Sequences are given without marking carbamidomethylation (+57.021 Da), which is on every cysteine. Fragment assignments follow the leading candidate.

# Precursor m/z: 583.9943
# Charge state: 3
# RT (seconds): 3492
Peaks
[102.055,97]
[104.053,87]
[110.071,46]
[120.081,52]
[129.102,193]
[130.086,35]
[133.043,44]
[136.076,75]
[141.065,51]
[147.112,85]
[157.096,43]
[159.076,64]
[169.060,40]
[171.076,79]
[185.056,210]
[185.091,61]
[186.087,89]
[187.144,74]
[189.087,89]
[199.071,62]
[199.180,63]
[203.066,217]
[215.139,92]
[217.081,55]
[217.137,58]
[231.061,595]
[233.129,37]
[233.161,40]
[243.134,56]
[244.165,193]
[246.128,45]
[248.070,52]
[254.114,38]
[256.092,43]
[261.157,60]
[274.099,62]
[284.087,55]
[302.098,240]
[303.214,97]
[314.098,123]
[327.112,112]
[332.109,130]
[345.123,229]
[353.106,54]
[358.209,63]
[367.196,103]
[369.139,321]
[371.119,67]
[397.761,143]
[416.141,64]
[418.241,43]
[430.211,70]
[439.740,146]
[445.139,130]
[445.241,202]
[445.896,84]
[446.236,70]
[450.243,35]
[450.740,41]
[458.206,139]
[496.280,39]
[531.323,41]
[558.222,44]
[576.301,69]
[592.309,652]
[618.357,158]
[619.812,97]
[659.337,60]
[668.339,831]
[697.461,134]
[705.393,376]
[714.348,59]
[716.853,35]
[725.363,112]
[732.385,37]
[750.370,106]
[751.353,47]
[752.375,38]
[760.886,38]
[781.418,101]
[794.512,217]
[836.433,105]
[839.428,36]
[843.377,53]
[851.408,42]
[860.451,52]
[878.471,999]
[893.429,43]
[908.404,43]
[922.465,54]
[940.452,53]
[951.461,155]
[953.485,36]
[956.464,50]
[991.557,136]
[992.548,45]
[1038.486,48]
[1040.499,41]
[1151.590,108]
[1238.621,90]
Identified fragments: {"102.055": "immonium E", "129.102": "y1-H2O", "130.086": "y1-NH3", "147.112": "y1", "215.139": "a2", "243.134": "b2", "244.165": "y4++", "261.157": "y2", "397.761": "y7++", "697.461": "y6", "794.512": "y7", "956.464": "b8"}
Interpretation: IEKEINNDPPLLINK - fairly confident
Modified residues: none; Error: -3.5 ppm; Matched intensity: 12%; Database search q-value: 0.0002; Precursor neutral mass: 1748.961 Da; Residues whose order the peaks leave open: I1-E2, K3-D8, P10-L11
Another precursor seems to contribute: DDANPSCLPYSIDRK (3+), giving b2 231.061, b3 302.098, y2 303.214, b4 416.141, y3 418.241, y4 531.323, y5 618.357, y6 781.418, y7 878.471, y8 991.557, y9 1151.590, y10 1238.621

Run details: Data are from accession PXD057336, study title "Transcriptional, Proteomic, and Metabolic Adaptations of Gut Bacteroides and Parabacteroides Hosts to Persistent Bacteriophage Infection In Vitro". Cleaved with trypsin. Acquisition: HCD on Orbitrap Exploris 480.